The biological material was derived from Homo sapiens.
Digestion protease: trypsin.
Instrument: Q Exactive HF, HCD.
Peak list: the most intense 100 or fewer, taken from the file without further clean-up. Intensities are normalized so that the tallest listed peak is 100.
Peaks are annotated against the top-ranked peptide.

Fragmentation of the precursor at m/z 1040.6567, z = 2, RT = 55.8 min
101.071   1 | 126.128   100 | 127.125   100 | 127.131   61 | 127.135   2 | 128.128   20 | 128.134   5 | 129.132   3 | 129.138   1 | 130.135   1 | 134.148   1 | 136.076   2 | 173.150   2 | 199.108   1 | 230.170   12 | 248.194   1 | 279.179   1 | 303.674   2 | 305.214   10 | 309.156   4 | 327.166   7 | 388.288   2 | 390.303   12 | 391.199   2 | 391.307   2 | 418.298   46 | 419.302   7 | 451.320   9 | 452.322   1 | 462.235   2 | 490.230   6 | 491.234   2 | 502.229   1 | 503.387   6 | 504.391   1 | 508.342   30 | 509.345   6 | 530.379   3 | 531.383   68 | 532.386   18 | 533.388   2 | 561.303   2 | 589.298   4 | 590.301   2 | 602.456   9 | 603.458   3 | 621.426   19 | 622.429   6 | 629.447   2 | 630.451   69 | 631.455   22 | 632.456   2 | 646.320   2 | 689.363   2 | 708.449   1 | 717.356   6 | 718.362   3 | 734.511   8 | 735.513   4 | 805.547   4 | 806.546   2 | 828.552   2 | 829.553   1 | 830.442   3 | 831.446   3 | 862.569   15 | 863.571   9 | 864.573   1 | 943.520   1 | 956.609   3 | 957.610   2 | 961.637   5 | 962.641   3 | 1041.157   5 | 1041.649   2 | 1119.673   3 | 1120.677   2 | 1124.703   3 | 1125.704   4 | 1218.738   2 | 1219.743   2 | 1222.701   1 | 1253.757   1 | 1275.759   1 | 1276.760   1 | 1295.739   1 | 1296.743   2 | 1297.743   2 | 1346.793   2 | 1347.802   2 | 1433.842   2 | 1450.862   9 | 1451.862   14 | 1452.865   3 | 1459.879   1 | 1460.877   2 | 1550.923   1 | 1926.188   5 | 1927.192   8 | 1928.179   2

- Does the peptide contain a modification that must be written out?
  Yes, this peptide has a TMTpro tag on the N-terminus and a TMTpro tag on K14.

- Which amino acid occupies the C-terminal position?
  K, that is, lysine.

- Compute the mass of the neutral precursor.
  The calculation (m/z − 1.00728) × 2 returns 2079.299 Da.

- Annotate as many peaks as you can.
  {"101.071": "Q immonium", "126.128": "reporter ion", "127.125": "reporter ion", "127.131": "reporter ion", "127.135": "reporter ion", "128.128": "reporter ion", "128.134": "reporter ion", "129.132": "reporter ion", "129.138": "reporter ion", "130.135": "reporter ion", "134.148": "reporter ion", "136.076": "Y immonium", "199.108": "int PT", "305.214": "intact tag", "309.156": "int PTQ-H2O", "327.166": "int PTQ", "390.303": "a1", "391.199": "int QYV", "391.307": "a1 13C", "418.298": "b1", "419.302": "b1 13C", "451.320": "y1", "452.322": "y1 13C", "490.230": "int PTQY", "491.234": "int PTQY 13C", "503.387": "a2", "504.391": "a2 13C", "508.342": "y2", "509.345": "y2 13C", "531.383": "b2", "532.386": "b2 13C", "533.388": "b2 13C2", "589.298": "int PTQYV", "590.301": "int PTQYV 13C", "602.456": "a3", "603.458": "a3 13C", "621.426": "y3", "622.429": "y3 13C", "630.451": "b3", "631.455": "b3 13C", "632.456": "b3 13C2", "646.320": "int PTQYVG", "734.511": "y4", "735.513": "y4 13C", "805.547": "y5", "806.546": "y5 13C", "828.552": "b5", "829.553": "b5 13C", "862.569": "y6", "863.571": "y6 13C", "864.573": "y6 13C2", "956.609": "b6", "957.610": "b6 13C", "961.637": "y7", "962.641": "y7 13C", "1119.673": "b7", "1120.677": "b7 13C", "1124.703": "y8", "1125.704": "y8 13C", "1218.738": "b8", "1219.743": "b8 13C", "1275.759": "b9", "1276.760": "b9 13C", "1346.793": "b10", "1347.802": "b10 13C", "1433.842": "y11-NH3", "1450.862": "y11", "1451.862": "y11 13C", "1452.865": "y11 13C2", "1459.879": "b11", "1460.877": "b11 13C"}

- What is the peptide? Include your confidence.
  1. [TMTpro]-LLVPTQYVGAIIGK[TMTpro], probability 0.99

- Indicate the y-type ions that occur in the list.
  y1, y2, y3, y4, y5, y6, y7, y8 and y11.

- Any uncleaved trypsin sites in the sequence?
  Missed sites: 0.

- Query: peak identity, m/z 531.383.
  That peak, m/z 531.383, is b2: the first 2 residues (LL), charge 1+.

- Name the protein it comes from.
  Insulin-like growth factor 2 mRNA-binding protein 1 (IGF2BP1, Q9NZI8), residues 200 to 213.